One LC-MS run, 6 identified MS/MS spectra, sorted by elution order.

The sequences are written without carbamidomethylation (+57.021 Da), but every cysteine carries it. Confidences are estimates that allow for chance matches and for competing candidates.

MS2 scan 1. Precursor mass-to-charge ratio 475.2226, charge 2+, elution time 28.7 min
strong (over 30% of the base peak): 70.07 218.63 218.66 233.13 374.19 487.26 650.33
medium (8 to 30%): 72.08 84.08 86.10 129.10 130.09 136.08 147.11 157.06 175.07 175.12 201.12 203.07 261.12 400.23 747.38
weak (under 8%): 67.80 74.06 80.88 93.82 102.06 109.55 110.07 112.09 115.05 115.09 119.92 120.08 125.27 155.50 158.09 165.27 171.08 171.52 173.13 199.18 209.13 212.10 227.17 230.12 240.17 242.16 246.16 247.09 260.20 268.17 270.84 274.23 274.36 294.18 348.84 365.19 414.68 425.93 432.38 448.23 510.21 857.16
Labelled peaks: 175.12 y(1) | 246.16 y(2) | 400.23 y(4) | 487.26 y(5) | 650.33 y(6) | 747.38 y(7) | 374.19 y(7)++ | 203.07 b(2) | 158.09 y(1)-NH3 | 365.19 y(7)-H2O++ | 175.07 a(2) | 233.13 PY-CO internal | 261.12 PY internal | 70.07 Imm-P | 112.09 Imm-R-NH3 | 136.08 Imm-Y
Assignment: SDPYSGPAR
Assignment confidence: very strong
Bonds covered: 6 of 8
Protein's organism: Drosophila melanogaster

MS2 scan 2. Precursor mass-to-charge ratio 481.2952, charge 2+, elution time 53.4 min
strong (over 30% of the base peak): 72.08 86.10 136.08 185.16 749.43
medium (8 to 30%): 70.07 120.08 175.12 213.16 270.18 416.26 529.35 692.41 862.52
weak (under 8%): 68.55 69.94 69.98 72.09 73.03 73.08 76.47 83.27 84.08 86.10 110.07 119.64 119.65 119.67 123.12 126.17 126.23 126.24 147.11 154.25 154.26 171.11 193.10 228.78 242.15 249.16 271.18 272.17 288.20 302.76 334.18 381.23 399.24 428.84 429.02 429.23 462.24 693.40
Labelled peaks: 175.12 y(1) | 288.20 y(2) | 416.26 y(3) | 529.35 y(4) | 692.41 y(5) | 749.43 y(6) | 862.52 y(7) | 213.16 b(2) | 270.18 b(3) | 271.18 y(2)-NH3 | 399.24 y(3)-NH3 | 185.16 a(2) | 171.11 LG internal | 242.15 IQ internal | 334.18 LGY internal | 462.24 GYIQ internal | 72.08 Imm-V | 86.10 Imm-L/I | 136.08 Imm-Y
Assignment: VLGYIQIR
Assignment confidence: very strong
Bonds covered: 7 of 7

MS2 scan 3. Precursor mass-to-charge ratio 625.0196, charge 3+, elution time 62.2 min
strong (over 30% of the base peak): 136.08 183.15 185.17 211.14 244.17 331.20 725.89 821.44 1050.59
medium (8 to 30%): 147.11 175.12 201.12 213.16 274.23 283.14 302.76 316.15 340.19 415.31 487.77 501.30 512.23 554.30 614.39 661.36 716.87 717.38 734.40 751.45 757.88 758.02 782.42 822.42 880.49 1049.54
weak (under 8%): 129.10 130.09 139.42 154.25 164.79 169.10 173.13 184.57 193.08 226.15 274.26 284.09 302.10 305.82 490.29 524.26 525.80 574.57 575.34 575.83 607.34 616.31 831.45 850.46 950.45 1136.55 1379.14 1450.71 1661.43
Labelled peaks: 147.11 y(1) | 244.17 y(2) | 331.20 y(3) | 501.30 y(5) | 614.39 y(6) | 751.45 y(7) | 1050.59 y(10) | 525.80 y(10)++ | 575.34 y(11)++ | 661.36 y(13)++ | 725.89 y(14)++ | 782.42 y(15)++ | 554.30 y(16)+++ | 213.16 b(2) | 880.49 b(9) | 129.10 y(1)-H2O | 130.09 y(1)-NH3 | 226.15 y(2)-H2O | 716.87 y(14)-H2O++ | 717.38 y(14)-NH3++ | 185.17 a(2) | 284.09 EGD-H2O internal | 302.10 EGD internal | 340.19 PIE internal | 512.23 PIEGD internal
Assignment: IVPIEGDVGLEHLGISPK
Assignment confidence: very strong
Bonds covered: 13 of 17
Protein's organism: Drosophila melanogaster

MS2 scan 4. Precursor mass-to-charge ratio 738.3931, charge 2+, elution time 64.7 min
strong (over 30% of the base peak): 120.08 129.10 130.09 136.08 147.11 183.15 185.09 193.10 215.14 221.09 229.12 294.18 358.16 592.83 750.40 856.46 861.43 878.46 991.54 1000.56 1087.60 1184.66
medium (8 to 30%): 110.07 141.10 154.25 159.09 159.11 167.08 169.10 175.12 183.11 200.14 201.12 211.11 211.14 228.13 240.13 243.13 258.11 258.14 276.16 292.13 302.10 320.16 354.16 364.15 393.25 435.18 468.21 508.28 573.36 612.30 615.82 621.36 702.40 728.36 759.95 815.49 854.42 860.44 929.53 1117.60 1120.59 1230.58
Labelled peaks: 147.11 y(1) | 276.16 y(2) | 573.36 y(5) | 702.40 y(6) | 815.49 y(7) | 929.53 y(8) | 1000.56 y(9) | 1087.60 y(10) | 1184.66 y(11) | 592.83 y(11)++ | 221.09 b(2) | 292.13 b(3) | 129.10 y(1)-H2O | 130.09 y(1)-NH3 | 258.14 y(2)-H2O | 193.10 a(2) | 141.10 AP-CO internal | 167.08 PS-H2O internal | 169.10 AP internal | 185.09 PS internal | 200.14 NI-CO internal | 215.14 IE-CO internal | 228.13 NI internal | 243.13 IE internal | 612.30 PSANIE internal | 136.08 Imm-Y
Assignment: GYAPSANIEALLEK
Assignment confidence: very strong
Bonds covered: 10 of 13
Protein's organism: Drosophila melanogaster

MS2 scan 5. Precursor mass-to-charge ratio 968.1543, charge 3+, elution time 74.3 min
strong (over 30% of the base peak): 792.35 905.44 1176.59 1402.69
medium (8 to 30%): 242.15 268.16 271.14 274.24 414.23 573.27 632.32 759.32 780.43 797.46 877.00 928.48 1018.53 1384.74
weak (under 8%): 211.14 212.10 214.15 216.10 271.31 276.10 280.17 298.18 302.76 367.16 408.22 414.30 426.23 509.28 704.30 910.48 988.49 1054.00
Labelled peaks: 632.32 y(5) | 792.35 y(6) | 905.44 y(7) | 1018.53 y(8) | 1176.59 y(10) | 1402.69 y(12) | 414.23 b(4) | 797.46 b(8) | 928.48 b(9) | 268.16 b(3)-H2O | 780.43 b(8)-NH3 | 910.48 b(9)-H2O | 211.14 PL internal | 214.15 LQ-CO internal | 216.10 SQ internal | 242.15 LQ internal | 271.14 GNV internal | 280.17 PLS-H2O internal | 298.18 PLS internal | 573.27 PLSQM[Oxidation] internal
Assignment: ATLQIGNVMPLSQM[Oxidation]PEGTIICNLEEK
Assignment confidence: strong
Bonds covered: 9 of 25

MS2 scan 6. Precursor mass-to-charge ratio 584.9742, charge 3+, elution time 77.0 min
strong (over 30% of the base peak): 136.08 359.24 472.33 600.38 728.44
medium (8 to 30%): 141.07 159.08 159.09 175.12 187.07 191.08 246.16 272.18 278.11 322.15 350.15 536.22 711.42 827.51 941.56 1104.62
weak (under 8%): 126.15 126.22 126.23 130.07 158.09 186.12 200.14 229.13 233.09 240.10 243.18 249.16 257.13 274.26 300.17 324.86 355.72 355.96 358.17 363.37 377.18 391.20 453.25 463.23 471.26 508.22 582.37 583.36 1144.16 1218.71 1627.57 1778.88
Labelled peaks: 175.12 y(1) | 246.16 y(2) | 359.24 y(3) | 472.33 y(4) | 600.38 y(5) | 728.44 y(6) | 827.51 y(7) | 941.56 y(8) | 1104.62 y(9) | 187.07 b(2) | 536.22 b(4) | 158.09 y(1)-NH3 | 229.13 y(2)-NH3 | 583.36 y(5)-NH3 | 711.42 y(6)-NH3 | 159.08 a(2) | 508.22 a(4) | 257.13 QQ internal | 272.18 WI-CO internal | 278.11 YN internal | 300.17 WI internal | 377.18 YNV internal | 391.20 IYN internal | 463.23 YWI internal | 136.08 Imm-Y | 159.09 Imm-W
Assignment: GEYWIYNVQQILAR
Assignment confidence: very strong
Bonds covered: 11 of 13
Protein's organism: Drosophila melanogaster

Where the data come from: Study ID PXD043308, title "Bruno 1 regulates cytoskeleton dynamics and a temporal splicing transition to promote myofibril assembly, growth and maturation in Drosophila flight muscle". The specimen is from Drosophila melanogaster. Sample details: material: flight muscle. For digestion, trypsin was used. How were the spectra acquired? On Q Exactive HF, using HCD.